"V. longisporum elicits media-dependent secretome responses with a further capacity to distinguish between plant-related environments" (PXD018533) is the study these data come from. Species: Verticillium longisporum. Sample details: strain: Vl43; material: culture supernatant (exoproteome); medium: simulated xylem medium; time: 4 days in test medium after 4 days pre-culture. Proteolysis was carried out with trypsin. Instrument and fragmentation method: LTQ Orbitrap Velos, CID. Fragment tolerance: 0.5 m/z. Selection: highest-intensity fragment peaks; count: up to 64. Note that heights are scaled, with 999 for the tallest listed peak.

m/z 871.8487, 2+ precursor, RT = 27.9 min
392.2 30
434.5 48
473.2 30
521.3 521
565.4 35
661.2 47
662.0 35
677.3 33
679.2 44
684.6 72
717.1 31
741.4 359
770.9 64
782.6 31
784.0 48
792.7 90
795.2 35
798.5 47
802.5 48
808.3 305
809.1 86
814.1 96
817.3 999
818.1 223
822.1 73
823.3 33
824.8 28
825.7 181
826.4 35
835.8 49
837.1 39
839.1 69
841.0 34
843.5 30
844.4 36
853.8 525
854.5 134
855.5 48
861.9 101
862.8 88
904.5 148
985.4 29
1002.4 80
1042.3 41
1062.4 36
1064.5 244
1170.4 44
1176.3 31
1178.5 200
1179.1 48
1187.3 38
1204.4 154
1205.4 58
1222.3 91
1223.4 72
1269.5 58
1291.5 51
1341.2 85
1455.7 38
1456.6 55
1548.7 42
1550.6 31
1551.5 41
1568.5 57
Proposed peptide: GTQDYNC[+57.0215]YGYSC[+57.0215]VR 0.99
PTMs: carbamidomethylation on C7 and carbamidomethylation on C12
Formula: C72H103N21O26S2
Calculated mass: 1741.6825 Da
Intensity explained: 36%
Backbone bonds with an ion: 9 of 13
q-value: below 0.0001
Precursor neutral mass: 1741.683 Da
Residues the ladder does not order: D4-Y5, G9-Y10, S11-V13
Peak annotations:
y4	521.3
y6	741.4
y7	904.5
y8	1064.5
y9	1178.5
y11	1456.6
y12^2+	792.7
y13^2+	843.5
b5	565.4
b6	679.2
b8	1002.4
b10	1222.3
b13	1568.5
b6-H2O	661.2
b8-NH3	985.4
b9-NH3	1042.3
b10-H2O	1204.4
b11-H2O	1291.5
b13-H2O	1550.6
b13-NH3	1551.5
b10 iso1	1223.4